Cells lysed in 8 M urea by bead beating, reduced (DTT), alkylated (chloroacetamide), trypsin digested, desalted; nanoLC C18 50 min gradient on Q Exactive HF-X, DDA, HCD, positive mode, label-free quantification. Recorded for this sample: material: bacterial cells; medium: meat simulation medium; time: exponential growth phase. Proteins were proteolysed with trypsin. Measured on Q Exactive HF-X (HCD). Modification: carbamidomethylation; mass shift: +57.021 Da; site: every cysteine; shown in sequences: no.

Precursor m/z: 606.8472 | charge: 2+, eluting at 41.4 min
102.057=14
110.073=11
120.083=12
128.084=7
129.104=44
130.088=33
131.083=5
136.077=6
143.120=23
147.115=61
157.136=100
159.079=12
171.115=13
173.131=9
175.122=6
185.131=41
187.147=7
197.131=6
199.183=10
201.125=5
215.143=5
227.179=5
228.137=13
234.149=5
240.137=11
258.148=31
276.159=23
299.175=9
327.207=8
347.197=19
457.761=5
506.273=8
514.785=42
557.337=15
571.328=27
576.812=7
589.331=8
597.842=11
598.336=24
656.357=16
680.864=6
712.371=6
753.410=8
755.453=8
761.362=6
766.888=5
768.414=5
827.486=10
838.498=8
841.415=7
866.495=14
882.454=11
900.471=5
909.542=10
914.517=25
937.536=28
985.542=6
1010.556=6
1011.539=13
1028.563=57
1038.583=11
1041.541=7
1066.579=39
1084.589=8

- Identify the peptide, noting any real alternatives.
  - ALNSNRPLAEK	firm, 99%

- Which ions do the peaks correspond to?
  102.057	Imm-E
129.104	y1-H2O
130.088	y1-NH3
147.115	y1
157.136	a2
185.131	b2
228.137	int. LN
258.148	y2-H2O
276.159	y2
299.175	b3
347.197	y3
457.761	y8++
506.273	y9-NH3++
514.785	y9++
557.337	y5
571.328	y10++
597.842	precursor-H2O++
598.336	precursor-NH3++
656.357	b6
753.410	b7
827.486	y7
838.498	a8
866.495	b8
909.542	a9
914.517	y8
937.536	b9
1010.556	y9-H2O
1011.539	y9-NH3
1028.563	y9
1038.583	a10
1066.579	b10